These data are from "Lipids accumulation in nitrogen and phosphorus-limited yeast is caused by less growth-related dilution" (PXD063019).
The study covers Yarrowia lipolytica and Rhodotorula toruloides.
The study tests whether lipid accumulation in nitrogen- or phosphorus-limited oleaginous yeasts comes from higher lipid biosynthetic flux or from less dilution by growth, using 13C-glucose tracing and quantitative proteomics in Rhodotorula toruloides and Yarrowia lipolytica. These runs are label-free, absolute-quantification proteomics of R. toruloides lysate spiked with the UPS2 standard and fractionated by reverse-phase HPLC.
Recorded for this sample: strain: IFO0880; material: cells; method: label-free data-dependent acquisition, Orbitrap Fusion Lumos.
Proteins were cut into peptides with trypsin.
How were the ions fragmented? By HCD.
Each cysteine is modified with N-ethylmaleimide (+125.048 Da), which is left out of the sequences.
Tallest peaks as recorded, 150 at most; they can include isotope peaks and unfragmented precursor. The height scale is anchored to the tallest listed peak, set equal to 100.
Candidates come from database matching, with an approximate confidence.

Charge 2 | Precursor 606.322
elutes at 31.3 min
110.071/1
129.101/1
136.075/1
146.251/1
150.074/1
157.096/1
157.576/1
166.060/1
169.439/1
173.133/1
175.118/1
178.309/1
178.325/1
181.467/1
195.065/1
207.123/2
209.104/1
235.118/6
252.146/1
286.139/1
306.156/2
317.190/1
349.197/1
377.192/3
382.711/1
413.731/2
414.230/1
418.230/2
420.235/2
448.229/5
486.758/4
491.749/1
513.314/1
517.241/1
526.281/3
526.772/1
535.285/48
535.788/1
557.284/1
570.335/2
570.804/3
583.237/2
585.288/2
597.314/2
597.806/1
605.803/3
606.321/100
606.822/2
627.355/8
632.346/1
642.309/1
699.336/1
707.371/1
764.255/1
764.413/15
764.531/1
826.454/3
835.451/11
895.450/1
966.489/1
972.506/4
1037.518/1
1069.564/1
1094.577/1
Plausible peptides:
1. AAPHAHGGPVAAR (confidence 99%)
Modifications: none | Calculated mass: 1210.6319 Da | Cleavages seen: 11 of 12 | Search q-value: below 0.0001 | Precursor neutral mass: 1210.629 Da | Cleavage: one end was not made by the enzyme | Order not fixed by the main ion series: P9-V10
Matched peaks: 110.071: Imm-H, 175.118: y1, 207.123: int. PH-CO, 209.104: int. HA, 235.118: int. PH, 306.156: int. APH, 317.190: y3, 349.197: a4, 377.192: b4, 382.711: y8^2, 418.230: y9^2, 420.235: a5, 448.229: b5, 486.758: y10^2, 513.314: y5, 526.772: y11-NH3^2, 535.285: y11^2, 535.788: y11^2+i, 570.335: y6, 570.804: y12^2, 585.288: b6, 597.314: p-H2O^2, 597.806: p-NH3^2, 606.321: p^2, 606.822: p^2+i, 627.355: y7, 642.309: b7, 699.336: b8, 764.413: y8, 835.451: y9, 895.450: b10, 966.489: b11, 972.506: y10, 1037.518: b12, 1069.564: y11